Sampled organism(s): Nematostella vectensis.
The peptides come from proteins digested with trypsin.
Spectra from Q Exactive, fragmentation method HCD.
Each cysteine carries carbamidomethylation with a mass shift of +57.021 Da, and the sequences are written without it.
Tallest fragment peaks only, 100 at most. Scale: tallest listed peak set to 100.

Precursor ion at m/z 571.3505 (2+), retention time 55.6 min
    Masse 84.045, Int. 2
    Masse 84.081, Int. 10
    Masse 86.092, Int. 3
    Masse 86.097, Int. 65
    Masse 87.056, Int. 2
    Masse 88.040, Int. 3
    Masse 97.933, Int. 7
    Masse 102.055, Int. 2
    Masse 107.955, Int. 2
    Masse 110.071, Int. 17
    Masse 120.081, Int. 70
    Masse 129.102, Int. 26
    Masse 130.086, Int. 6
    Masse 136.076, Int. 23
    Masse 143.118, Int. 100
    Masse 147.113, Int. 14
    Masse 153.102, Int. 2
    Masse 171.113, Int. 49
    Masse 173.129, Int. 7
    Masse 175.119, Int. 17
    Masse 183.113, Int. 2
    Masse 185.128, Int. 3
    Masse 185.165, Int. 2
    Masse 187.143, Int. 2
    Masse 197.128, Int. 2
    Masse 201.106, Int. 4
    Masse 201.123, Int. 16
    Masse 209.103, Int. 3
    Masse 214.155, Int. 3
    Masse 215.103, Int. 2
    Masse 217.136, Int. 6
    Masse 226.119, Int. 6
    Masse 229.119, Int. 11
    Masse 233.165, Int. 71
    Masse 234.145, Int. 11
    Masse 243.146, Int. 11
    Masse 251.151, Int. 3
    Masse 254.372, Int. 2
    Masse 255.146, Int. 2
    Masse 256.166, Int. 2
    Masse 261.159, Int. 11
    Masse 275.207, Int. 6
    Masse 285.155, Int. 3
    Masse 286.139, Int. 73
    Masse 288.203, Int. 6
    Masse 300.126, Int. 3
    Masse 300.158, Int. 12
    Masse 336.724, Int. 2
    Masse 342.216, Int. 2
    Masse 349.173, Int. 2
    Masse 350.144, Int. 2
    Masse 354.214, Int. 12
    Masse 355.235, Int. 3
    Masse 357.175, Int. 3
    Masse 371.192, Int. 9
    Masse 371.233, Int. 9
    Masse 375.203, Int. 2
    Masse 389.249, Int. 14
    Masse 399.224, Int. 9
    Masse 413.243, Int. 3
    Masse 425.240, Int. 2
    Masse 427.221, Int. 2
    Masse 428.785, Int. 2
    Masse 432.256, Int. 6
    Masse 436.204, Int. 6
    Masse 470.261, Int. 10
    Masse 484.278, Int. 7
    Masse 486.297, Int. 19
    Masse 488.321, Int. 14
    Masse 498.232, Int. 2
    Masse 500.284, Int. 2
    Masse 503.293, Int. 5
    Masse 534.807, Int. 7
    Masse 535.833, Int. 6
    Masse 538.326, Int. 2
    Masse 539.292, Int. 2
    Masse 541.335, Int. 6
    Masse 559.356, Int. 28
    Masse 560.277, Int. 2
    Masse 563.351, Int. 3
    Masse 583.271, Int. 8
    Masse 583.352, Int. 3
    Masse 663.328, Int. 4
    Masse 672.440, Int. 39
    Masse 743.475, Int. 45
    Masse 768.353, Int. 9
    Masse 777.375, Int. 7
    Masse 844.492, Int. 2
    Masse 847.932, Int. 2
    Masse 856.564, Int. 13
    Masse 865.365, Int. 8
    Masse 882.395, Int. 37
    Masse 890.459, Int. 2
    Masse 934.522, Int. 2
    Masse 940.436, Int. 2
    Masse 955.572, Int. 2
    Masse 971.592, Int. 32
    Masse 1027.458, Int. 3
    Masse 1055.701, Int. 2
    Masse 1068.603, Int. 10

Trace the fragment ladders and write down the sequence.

The 2+ precursor ion, m/z 571.3505, has neutral mass 1140.686 Da.

Reading the y ions from the C-terminus, with water plus a proton (19.018) as the start:
y1 147.113: +128.095 = K
y2 275.207: +128.094 = K
y3 389.249: +114.042 = N
y4 488.321: +99.072 = V
y5 559.356: +71.035 = A
y6 672.440: +113.084 = L/I
y7 743.475: +71.035 = A
y8 856.564: +113.089 = L/I
y9 971.592: +115.028 = D
Step from the final y ion to the whole peptide (MH+): 170.10 = possibly A + V, or G + L/I

b series, N-terminal end first, starting from the mass of a proton (1.007):
b2 171.113: +170.106 = possibly A + V, or G + L/I
b3 286.139: +115.026 = D
b4 399.224: +113.085 = L/I
b5 470.261: +71.037 = A
b6 583.352: +113.091 = L/I

Combined: [gap 170.106]DLALAVNKK. These steps give only the mass of each gap. L stands for leucine or isoleucine, which have the same mass.

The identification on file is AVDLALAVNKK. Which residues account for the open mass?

The gap of 170.106 is AV, calculated 170.106.
Peptide mass: 1140.687 Da (calculated).

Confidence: 99%
Peak assignments: 147.113 y1; 275.207 y2; 389.249 y3; 488.321 y4; 559.356 y5; 672.440 y6; 336.724 y6++; 743.475 y7; 856.564 y8; 428.785 y8++; 971.592 y9; 486.297 y9++; 535.833 y10++; 171.113 b2; 286.139 b3; 399.224 b4; 470.261 b5; 583.352 b6; 129.102 y1-H2O; 130.086 y1-NH3; 153.102 b2-H2O; 143.118 a2; 185.128 internal LA; 201.123 internal DL-CO; 215.103 internal VD; 229.119 internal DL; 243.146 internal NK; 256.166 internal ALA; 285.155 internal AVN; 300.158 internal DLA; 342.216 internal VNK; 355.235 internal ALAV; 84.081 Imm-K-NH3; 86.097 Imm-L/I; 87.056 Imm-N; 88.040 Imm-D